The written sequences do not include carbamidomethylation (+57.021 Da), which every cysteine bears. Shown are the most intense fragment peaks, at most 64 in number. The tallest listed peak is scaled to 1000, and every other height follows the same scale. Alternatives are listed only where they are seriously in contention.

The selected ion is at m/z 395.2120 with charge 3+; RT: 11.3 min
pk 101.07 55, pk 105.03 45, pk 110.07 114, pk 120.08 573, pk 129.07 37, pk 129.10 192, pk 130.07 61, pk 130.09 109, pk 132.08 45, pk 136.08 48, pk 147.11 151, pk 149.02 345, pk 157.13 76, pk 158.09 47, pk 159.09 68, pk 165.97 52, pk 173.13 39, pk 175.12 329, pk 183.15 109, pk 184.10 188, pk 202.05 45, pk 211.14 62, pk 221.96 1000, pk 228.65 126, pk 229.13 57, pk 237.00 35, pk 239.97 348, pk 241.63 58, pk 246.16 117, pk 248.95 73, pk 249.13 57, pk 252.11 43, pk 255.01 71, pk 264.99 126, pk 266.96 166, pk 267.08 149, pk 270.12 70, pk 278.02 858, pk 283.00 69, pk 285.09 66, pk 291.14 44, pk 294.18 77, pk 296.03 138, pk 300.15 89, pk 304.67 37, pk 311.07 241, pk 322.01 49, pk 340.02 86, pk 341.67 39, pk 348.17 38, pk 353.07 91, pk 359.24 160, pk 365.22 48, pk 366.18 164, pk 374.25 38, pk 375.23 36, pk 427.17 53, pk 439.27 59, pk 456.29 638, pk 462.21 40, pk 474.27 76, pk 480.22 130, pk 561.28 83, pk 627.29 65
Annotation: 110.07 (Imm-H), 120.08 (Imm-F), 158.09 (y1-NH3), 175.12 (y1), 228.65 (y4++), 229.13 (y2-NH3), 246.16 (y2), 348.17 (b2-H2O), 359.24 (y3), 366.18 (b2), 439.27 (y4-NH3), 456.29 (y4), 462.21 (b3-H2O), 480.22 (b3), 627.29 (b4)
Best match: K[Succinyl]HNFTPLAR
Estimated confidence: firm
Molecular formula: C53H82N16O15
Matched intensity: 30%
Backbone bonds with an ion: 7 of 8
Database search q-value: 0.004
Source protein: 3-ketoacyl-CoA thiolase, mitochondrial (Acaa2, Q8BWT1)
Protein positions: 270-278
Protein's organism: Mus musculus
Measured neutral mass: 1182.614 Da

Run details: Sample source (organism): Mus musculus. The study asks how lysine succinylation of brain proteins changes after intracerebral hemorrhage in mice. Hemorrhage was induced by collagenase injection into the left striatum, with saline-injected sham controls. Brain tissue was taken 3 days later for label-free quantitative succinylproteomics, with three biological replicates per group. Conditions of this sample: strain: C57BL/6; material: brain tissue; treatment: sham (saline injection); time: 3 days after surgery; extract: succinyllysine-enriched peptides. Peptides were generated by digestion with trypsin. Fragmentation was carried out by HCD, with Q Exactive HF as the instrument.